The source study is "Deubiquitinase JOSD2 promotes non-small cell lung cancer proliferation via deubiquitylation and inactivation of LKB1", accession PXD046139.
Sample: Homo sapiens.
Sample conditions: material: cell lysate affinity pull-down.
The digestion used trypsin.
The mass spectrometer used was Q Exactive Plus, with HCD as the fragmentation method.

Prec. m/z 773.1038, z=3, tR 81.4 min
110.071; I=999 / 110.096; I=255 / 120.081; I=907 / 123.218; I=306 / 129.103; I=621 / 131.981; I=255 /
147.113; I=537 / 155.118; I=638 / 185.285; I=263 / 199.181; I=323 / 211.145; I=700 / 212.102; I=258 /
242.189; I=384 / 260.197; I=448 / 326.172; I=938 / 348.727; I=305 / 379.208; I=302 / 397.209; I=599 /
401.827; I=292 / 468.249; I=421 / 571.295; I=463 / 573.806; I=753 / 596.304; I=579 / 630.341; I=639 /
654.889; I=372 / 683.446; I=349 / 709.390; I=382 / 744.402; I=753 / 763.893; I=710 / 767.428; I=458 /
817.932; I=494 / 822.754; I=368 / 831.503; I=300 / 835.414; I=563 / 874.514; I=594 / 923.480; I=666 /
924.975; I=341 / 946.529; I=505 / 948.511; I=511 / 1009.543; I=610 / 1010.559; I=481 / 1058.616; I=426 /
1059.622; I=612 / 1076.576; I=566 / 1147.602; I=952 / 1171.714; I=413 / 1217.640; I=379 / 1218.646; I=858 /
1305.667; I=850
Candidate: [Delta:H(2)C(2)]-KGMLDPLEVHLLDFPNIVIK
Chance of being right: 0.75
Could also be: none found
Neutral mass: 2316.290 Da
Fragment matches:
110.071: H immonium
120.081: F immonium
129.103: y1-H2O
147.113: y1
155.118: b1
242.189: y2-H2O
260.197: y2
326.172: internal-LDP
571.295: b5
573.806: b10²⁺
630.341: b11²⁺
654.889: y11²⁺
683.446: y6
744.402: b13²⁺
767.428: prec-NH3³⁺
817.932: b14²⁺
923.480: b16²⁺
1009.543: b9
1058.616: y9
1171.714: y10